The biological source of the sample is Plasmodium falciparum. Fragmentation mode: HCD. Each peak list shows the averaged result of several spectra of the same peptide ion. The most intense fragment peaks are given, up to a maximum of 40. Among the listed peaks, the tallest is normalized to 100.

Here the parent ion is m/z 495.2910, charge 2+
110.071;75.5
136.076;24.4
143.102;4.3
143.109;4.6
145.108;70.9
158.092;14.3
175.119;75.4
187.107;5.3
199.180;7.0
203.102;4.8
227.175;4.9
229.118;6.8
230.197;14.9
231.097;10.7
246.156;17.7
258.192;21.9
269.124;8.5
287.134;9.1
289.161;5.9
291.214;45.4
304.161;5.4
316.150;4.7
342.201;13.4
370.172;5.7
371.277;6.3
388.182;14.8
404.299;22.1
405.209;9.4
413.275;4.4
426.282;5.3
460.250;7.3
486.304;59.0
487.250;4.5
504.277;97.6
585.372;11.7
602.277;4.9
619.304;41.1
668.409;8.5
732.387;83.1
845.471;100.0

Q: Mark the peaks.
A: 504.28 -> y4, 732.39 -> y6, 175.12 -> y1, 145.11 -> cleaved tag, 486.30 -> b3, 619.30 -> y5, 258.19 -> b1, 230.20 -> a1, 388.18 -> y3-NH3, 158.09 -> y1-NH3, 585.37 -> b4, 231.10 -> internal TE, 405.21 -> y3, 287.13 -> y2-NH3, 668.41 -> b5-H2O, 229.12 -> internal ID, 371.28 -> b2, 304.16 -> y2, 602.28 -> y5-NH3, 203.10 -> internal TE-CO, 316.15 -> internal DVT, 487.25 -> y4-NH3

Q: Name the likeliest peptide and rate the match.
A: (itraq4)-IIDVTER - 99%

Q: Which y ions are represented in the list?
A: y1, y2, y3, y4, y5 and y6.